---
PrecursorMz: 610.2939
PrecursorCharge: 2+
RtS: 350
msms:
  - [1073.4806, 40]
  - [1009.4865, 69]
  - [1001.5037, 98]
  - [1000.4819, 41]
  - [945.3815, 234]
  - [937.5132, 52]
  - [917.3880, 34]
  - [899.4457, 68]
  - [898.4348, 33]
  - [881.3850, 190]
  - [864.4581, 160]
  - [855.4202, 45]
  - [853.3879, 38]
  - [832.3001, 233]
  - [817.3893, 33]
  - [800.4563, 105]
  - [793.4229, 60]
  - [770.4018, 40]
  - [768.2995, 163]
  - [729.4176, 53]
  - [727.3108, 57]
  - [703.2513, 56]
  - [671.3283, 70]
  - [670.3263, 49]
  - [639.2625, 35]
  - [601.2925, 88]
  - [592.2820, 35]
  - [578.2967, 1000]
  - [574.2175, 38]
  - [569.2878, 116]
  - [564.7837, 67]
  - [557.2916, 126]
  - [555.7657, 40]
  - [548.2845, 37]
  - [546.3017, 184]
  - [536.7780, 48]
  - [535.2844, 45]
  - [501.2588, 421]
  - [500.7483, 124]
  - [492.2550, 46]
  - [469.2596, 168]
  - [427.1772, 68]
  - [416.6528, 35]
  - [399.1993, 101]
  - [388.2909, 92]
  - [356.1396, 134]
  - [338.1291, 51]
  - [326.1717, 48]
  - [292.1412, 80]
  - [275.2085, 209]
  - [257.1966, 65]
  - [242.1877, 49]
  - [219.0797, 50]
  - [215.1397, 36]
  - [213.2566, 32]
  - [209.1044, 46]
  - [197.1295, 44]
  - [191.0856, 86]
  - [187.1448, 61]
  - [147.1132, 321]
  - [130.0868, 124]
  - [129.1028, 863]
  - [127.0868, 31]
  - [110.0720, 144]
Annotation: 147.1132 [y1+ +K], 275.2085 [y2+ +K], 388.2909 [y3+ +I], 793.4229 [y6+ +M[Oxidation]EE], 864.4581 [y7+ +A], 1001.5037 [y8+ +H], 501.2588 [y8++], 536.7780 [y9++ +A], 219.0797 [b2+ +M[Oxidation]A], 356.1396 [b3+ +H], 427.1772 [b4+ +A], 574.2175 [b5+ +M[Oxidation]], 703.2513 [b6+ +E], 832.3001 [b7+ +E], 416.6528 [b7++], 945.3815 [b8+ +I], 1073.4806 [b9+ +K], 129.1028 [y1-H2O+], 130.0868 [y1-NH3+], 257.1966 [y2-H2O+], 729.4176 [y6-CH4SO+], 800.4563 [y7-CH4SO+], 937.5132 [y8-CH4SO+], 469.2596 [y8-CH4SO++], 492.2550 [y8-H2O++], 292.1412 [b3-CH4SO+], 338.1291 [b3-H2O+], 768.2995 [b7-CH4SO+], 881.3850 [b8-CH4SO+], 1009.4865 [b9-CH4SO+], 191.0856 [a2+], 917.3880 [a8+], 578.2967 [parent-CH4SO++], 601.2925 [parent-H2O++], 110.0720 [Imm-H]
Match: M[Oxidation]AHAM[Oxidation]EEIKK
P(correct): 99%
Lower-ranked matches: none in contention
PTMs: oxidation on M1 and oxidation on M5
Error: -0.4 ppm
Share of listed intensity explained: 77%
Cleavages seen: 9 of 9
From protein: KH domain-containing, RNA-binding, signal transduction-associated protein 1 (khdrbs1b, Q6NW62)
Protein's organism: Danio rerio
Order not fixed by the main ion series: none

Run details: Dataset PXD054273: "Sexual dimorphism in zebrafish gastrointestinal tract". Sample organism: Danio rerio. Label-free proteomics of the zebrafish gastrointestinal tract to identify proteins underlying sexual dimorphism in digestion, absorption and drug metabolism. The sample: material: gastrointestinal tract. Digested with trypsin. Spectra were recorded on Q Exactive HF using HCD fragmentation.